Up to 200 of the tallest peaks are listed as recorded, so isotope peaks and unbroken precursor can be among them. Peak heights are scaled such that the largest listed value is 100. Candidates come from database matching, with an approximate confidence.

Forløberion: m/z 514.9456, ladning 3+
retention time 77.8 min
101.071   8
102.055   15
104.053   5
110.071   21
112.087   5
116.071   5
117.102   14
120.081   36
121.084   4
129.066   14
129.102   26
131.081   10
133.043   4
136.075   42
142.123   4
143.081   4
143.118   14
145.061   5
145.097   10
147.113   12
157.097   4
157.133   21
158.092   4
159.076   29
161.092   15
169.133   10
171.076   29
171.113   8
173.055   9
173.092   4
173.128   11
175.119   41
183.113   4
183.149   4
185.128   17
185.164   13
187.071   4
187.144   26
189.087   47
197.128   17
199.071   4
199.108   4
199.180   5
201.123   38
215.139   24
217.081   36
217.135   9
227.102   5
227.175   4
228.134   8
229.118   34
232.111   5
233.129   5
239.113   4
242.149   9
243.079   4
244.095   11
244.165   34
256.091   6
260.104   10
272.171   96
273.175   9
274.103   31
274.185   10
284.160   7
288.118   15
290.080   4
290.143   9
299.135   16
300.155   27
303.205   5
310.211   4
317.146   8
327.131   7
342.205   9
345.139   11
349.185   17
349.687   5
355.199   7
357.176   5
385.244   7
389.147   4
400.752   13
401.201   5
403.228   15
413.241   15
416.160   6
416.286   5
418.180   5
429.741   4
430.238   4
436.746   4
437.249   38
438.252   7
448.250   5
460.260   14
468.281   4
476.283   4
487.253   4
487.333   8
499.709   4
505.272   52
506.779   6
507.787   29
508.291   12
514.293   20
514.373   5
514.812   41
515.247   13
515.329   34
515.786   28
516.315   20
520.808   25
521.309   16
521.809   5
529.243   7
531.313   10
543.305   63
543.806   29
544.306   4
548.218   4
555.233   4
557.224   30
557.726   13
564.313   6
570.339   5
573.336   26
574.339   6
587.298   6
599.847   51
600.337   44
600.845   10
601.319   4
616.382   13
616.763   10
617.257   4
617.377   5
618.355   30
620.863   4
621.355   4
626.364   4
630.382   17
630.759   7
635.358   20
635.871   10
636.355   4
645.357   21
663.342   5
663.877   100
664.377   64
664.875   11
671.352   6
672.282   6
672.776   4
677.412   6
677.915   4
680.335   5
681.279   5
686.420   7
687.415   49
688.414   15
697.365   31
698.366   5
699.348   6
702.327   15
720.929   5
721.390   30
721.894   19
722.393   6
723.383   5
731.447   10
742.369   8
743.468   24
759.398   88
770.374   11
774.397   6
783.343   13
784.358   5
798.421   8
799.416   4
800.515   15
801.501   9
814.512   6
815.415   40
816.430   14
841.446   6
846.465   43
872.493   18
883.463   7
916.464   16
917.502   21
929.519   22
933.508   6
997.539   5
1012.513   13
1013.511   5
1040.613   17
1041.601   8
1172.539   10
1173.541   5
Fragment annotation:
| m/z | ion |
|---|---|
| 175.119 | y1+ |
| 460.260 | y3+ |
| 429.741 | y7++ |
| 507.787 | y9++ |
| 543.305 | y10++ |
| 599.847 | y11++ |
| 663.877 | y13++ |
| 721.390 | y14++ |
| 217.081 | b2+ |
| 274.103 | b3+ |
| 345.139 | b4+ |
| 742.369 | b9+ |
| 158.092 | y1-NH3+ |
| 671.352 | y5-NH3+ |
| 841.446 | y7-NH3+ |
| 997.539 | y9-NH3+ |
| 626.364 | y12-H2O++ |
| 199.071 | b2-H2O+ |
| 256.091 | b3-H2O+ |
| 327.131 | b4-H2O+ |
| 189.087 | a2+ |
| 317.146 | a4+ |
| 228.134 | internal AGV |
| 242.149 | internal GAL |
| 244.095 | internal DGA |
| 357.176 | internal DGAL |
| 102.055 | imm(E) |
| 112.087 | imm(R-NH3) |
| 508.291 | y9++ isotope |
| 543.806 | y10++ isotope |
| 544.306 | y10++ 2nd isotope |
| 664.377 | y13++ isotope |
| 664.875 | y13++ 2nd isotope |
| 721.894 | y14++ isotope |
| 722.393 | y14++ 2nd isotope |
Putative peptide: TDGALAGVGLLDRER - high
Chemical formula: C64H111N21O23
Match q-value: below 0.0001
Observed mass: 1541.815 Da
Order not shown by the fragments: G7-V8, L10-D12, R13-E14
Likely co-fragmented peptide: IADLLGVSSR/2 at m/z 515.80, with b2+ 185.128, b3+ 300.155, y3+ 349.185, b4+ 413.241, y4+ 448.250, y5+ 505.272, y6+ 618.355, y8+ 846.465, y9+ 917.502

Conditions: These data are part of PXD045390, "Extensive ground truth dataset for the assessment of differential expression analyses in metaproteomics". Peptides were produced with trypsin as the protease. Measured on Orbitrap Exploris 480 (HCD).